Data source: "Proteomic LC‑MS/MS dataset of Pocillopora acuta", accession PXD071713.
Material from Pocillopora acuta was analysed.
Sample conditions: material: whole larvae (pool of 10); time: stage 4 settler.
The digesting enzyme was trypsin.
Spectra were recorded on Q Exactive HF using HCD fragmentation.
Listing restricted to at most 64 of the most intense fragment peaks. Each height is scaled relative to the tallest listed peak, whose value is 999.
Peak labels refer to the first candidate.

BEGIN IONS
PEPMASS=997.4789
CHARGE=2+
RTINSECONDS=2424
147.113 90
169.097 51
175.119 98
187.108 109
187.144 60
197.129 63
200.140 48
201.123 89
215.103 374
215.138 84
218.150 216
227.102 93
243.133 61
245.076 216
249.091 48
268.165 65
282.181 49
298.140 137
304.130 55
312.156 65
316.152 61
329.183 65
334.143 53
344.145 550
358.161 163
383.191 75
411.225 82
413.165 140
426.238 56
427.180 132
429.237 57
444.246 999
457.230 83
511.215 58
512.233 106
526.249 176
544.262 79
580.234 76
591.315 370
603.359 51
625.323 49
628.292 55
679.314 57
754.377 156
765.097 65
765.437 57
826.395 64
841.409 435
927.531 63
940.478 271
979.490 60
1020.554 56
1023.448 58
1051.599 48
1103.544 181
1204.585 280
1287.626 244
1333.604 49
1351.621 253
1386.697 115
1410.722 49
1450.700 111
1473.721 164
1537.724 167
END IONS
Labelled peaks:
mz,ion
147.11,y1
218.15,y2
444.25,y4
591.32,y5
754.38,y6
841.41,y7
940.48,y8
1103.54,y9
1204.59,y10
1351.62,y11
1450.70,y12
1537.72,y13
215.10,b2
344.15,b3
457.23,b4
544.26,b5
200.14,y2-18
201.12,y2-17
329.18,y3-18
426.24,y4-18
1287.63,y11-64
1333.60,y11-18
1386.70,y12-64
1473.72,y13-64
526.25,b5-18
625.32,b6-18
187.11,a2
316.15,a3
429.24,a4
215.14,int(EL-28)
227.10,int(PE)
243.13,int(EL)
245.08,int(DE)
249.09,int(M(ox)T)
298.14,int(PEA)
334.14,int(SVM(ox))
358.16,int(DEL)
Peptide matches:
1) VDELSVM(ox)TYVSYFPEAK (secure)
PTMs: oxidation on M7 | Molecular formula: C91H136N18O30S | Calculated mass: 1992.9390 Da | Bonds covered: 14 of 16 | Measured neutral mass: 1992.943 Da | Order not shown by the fragments: V1-D2, P14-E15